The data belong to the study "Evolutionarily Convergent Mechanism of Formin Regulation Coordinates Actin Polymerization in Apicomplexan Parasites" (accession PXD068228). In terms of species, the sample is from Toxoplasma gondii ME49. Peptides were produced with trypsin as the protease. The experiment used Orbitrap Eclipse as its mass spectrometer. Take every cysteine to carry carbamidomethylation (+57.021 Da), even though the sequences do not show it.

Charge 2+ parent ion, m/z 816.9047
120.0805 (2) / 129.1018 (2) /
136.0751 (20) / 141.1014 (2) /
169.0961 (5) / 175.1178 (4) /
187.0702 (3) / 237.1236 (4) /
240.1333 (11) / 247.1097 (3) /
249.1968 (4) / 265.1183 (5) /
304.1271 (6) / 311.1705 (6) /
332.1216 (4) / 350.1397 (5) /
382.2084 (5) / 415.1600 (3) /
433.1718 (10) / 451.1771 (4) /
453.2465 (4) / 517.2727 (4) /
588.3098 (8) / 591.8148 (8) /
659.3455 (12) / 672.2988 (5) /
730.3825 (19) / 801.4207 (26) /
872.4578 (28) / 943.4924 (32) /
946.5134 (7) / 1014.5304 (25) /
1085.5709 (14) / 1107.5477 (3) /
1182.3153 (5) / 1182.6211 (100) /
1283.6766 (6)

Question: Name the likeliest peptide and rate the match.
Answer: EGYTPAAAAAAAASASPR
Confidence: 99%

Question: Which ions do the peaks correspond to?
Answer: [(136.0751, "immonium Y"), (141.1014, "int(PA-CO)"), (169.0961, "int(PA)"), (175.1178, "y1"), (187.0702, "b2"), (237.1236, "int(YT-CO)"), (240.1333, "int(PAA)"), (247.1097, "int(YT-H2O)"), (265.1183, "int(YT)"), (311.1705, "int(PAAA)"), (332.1216, "b3-H2O"), (382.2084, "int(PAAAA)"), (433.1718, "b4-H2O"), (451.1771, "b4"), (453.2465, "int(PAAAAA)"), (517.2727, "y5"), (588.3098, "y6"), (591.8148, "y14²⁺"), (659.3455, "y7"), (672.2988, "b7-H2O"), (730.3825, "y8"), (801.4207, "y9"), (872.4578, "y10"), (943.4924, "y11"), (1014.5304, "y12"), (1085.5709, "y13"), (1182.6211, "y14"), (1283.6766, "y15")]